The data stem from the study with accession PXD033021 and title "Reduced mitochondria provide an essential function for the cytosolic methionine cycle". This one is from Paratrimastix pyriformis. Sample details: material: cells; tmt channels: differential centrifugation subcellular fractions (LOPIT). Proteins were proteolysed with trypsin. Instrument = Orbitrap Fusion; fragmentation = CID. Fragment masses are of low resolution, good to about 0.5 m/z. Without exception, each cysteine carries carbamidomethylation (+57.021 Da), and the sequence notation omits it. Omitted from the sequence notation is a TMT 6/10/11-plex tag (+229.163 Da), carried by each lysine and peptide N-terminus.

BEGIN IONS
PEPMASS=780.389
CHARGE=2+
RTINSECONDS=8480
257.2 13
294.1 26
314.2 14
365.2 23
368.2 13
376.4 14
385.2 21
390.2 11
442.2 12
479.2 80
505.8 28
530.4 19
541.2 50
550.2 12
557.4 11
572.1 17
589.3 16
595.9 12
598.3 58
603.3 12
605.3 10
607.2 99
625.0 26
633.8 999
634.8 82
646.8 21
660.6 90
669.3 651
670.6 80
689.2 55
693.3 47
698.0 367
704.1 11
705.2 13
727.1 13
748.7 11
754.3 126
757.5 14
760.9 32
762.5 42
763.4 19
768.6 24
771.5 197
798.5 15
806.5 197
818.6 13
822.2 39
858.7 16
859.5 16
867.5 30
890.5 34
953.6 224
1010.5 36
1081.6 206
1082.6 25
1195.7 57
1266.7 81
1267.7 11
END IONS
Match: GQDYLFGANAAGF
Posterior probability: 99%
Alternative assignments: -
Modified residues: only the fixed ones
Theoretical neutral mass: 1558.7619 Da
Matched intensity: 33%
Backbone bonds with an ion: 7 of 12
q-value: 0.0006
Measured neutral mass: 1558.763 Da
Specificity: one end was not made by the enzyme
Order not fixed by the main ion series: G1-Y4, A11-F13
Fragment matches: 294.1 (y3), 365.2 (y4), 479.2 (y5), 607.2 (y7), 754.3 (y8), 867.5 (y9), 693.3 (b4), 806.5 (b5), 953.6 (b6), 1010.5 (b7), 1081.6 (b8), 1195.7 (b9), 1266.7 (b10), 771.5 (prec-18^2), 1082.6 (b8 isotope), 1267.7 (b10 isotope)